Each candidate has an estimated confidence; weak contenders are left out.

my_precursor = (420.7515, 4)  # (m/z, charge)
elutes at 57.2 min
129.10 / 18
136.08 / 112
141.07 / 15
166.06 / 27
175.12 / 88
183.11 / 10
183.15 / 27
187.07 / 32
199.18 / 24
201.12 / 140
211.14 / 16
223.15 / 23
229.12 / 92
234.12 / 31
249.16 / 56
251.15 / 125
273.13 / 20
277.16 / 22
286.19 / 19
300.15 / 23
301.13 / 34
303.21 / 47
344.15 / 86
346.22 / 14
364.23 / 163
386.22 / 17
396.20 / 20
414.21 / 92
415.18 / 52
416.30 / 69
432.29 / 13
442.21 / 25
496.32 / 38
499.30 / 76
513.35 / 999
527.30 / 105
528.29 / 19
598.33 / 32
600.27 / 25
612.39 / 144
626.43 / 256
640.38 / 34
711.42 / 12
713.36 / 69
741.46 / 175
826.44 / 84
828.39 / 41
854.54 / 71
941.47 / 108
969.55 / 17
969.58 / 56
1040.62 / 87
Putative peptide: ILHYIADLDIPIKR - fairly high, 95%
Formula: C79H130N20O20
Monoisotopic mass: 1678.9770 Da
Mass error: -0.1 ppm
Backbone bonds with an ion: 11 of 13
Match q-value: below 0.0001
Protein match: Phosphomannomutase (SMACR_00611, A0A8S8ZKK7)
Species: Sordaria macrospora
Observed mass: 1678.977 Da
Specificity: one end was not made by the enzyme
Order not fixed by the main ion series: I1-H3
Fragment annotation: 175.12 [y1] | 303.21 [y2] | 416.30 [y3] | 513.35 [y4] | 626.43 [y5] | 741.46 [y6] | 854.54 [y7] | 969.58 [y8] | 1040.62 [y9] | 364.23 [b3] | 527.30 [b4] | 640.38 [b5] | 711.42 [b6] | 826.44 [b7] | 286.19 [y2-NH3] | 496.32 [y4-NH3] | 346.22 [b3-H2O] | 199.18 [a2] | 499.30 [a4] | 612.39 [a5] | 183.15 [int. IP-CO] | 187.07 [int. AD] | 201.12 [int. DL-CO] | 211.14 [int. IP] | 223.15 [int. LH-CO] | 229.12 [int. DL] | 249.16 [int. YI-CO] | 251.15 [int. LH] | 273.13 [int. HY-CO] | 277.16 [int. YI] | 300.15 [int. IAD] | 301.13 [int. HY] | 344.15 [int. DLD] | 414.21 [int. LHY] | 136.08 [Imm-Y]

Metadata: Species: Sordaria macrospora. The sample: strain: R19027 (wild type); genotype: wild type; genome: PRJNA391581; material: mycelium; time: 7 days; medium: BMM liquid medium; method: trypsin digestion, pH 8. The sample was digested using trypsin.